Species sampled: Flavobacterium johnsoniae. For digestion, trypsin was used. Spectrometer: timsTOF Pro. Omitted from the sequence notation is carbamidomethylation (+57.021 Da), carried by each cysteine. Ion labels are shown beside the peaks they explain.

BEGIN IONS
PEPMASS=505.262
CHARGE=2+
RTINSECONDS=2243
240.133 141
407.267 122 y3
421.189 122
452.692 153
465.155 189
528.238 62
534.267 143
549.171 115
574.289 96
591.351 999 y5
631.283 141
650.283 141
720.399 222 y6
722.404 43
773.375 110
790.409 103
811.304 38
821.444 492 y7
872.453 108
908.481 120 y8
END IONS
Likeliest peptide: TSTEPSFLK [high]
Molecular formula: C45H72N10O16
Theoretical neutral mass: 1008.5128 Da
Share of listed intensity explained: 53%
Bond coverage: 5 of 8
Species: Flavobacterium johnsoniae